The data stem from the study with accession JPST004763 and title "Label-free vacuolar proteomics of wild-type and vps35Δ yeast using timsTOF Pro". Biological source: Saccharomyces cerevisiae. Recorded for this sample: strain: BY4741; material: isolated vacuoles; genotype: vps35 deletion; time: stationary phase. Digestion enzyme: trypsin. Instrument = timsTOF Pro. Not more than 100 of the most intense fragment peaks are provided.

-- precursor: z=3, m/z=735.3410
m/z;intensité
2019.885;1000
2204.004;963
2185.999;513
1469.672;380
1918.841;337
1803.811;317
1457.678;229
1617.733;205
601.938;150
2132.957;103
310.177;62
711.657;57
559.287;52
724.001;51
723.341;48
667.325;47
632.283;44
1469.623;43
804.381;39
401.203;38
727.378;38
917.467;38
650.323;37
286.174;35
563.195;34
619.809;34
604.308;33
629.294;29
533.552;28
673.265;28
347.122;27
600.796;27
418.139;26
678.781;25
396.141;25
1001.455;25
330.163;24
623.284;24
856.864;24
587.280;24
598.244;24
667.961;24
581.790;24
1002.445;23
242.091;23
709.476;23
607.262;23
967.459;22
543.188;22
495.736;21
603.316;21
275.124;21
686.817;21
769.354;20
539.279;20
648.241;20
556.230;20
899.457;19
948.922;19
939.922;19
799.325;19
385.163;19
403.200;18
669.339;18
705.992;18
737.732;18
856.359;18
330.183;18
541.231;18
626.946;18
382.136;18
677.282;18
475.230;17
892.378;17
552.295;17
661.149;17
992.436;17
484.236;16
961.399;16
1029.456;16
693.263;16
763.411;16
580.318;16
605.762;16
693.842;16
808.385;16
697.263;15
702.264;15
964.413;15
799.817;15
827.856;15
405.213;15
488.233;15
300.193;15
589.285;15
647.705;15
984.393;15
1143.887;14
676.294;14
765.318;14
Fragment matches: y2 +YK = 310.177, y4 +EI = 552.295, y5 +D = 667.325, y6 +H = 804.381, y7 +I = 917.467, y10(2+) +SSA = 581.790, y11(2+) +H = 650.323, y12(2+) +S = 693.842, y13 +A = 1457.678, y14 +C(+57.02) = 1617.733, y15 +W = 1803.811, y16 +D = 1918.841, y17 +T = 2019.885, y18 +L = 2132.957, y18(3+) = 711.657, b3 +ALT = 286.174, b4 +D = 401.203, b5 +W = 587.280, b14(2+) = 769.354, b18(2+) = 1029.456, y7-18 = 899.457, y17-18(2+) = 1001.455, b10-18(2+) = 556.230, a5 = 559.287, precursor = 2204.004, int LTD = 330.163, int HDE = 382.136, int TDWC(+57.02) = 563.195
Potential peptides:
#1 ALTDWC(+57.02)ASHSSAIHDEIYK - 99%
Modified residues: carbamidomethylation on C6; Molecular formula: C96H142N26O32S; Intensity explained: 60%; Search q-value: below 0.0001; Source protein: ISWI one complex protein 3 (IOC3, P43596); Protein positions: 394-412; Taxon: Saccharomyces cerevisiae